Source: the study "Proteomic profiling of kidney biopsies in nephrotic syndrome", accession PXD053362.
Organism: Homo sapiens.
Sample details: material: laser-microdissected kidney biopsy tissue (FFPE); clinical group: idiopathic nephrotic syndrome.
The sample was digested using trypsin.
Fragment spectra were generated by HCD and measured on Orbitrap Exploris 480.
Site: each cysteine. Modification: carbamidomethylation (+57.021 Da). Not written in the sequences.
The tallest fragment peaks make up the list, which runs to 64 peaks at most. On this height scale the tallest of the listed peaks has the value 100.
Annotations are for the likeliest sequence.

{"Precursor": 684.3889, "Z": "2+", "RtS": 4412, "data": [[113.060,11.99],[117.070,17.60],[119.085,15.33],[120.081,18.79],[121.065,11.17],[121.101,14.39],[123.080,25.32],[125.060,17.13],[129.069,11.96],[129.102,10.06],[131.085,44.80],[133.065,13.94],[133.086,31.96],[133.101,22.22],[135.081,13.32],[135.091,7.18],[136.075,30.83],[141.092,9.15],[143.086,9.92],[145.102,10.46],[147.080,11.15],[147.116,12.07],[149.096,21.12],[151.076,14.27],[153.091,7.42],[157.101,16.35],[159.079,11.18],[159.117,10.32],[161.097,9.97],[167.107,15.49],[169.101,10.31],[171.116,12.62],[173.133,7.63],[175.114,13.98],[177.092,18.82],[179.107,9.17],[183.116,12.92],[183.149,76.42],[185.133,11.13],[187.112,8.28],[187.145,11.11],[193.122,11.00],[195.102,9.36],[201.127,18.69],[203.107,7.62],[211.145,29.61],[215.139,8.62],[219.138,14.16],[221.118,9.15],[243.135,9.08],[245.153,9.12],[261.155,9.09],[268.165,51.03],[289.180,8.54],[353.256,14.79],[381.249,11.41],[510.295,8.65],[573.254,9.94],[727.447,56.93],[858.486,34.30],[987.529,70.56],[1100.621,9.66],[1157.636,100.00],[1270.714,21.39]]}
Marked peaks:
| m/z | ion |
|---|---|
| 183.149 | a2 |
| 211.145 | b2 |
| 268.165 | b3 |
| 353.256 | a4 |
| 381.249 | b4 |
| 510.295 | b5 |
| 727.447 | y6 |
| 858.486 | y7 |
| 987.529 | y8 |
| 1100.621 | y9 |
| 1157.636 | y10 |
| 1270.714 | y11 |
Peptide: PLGIEMPLQTLR 0.99
PTMs: none; Monoisotopic mass: 1366.7643 Da; Error: -0.7 ppm; Explained intensity: 40%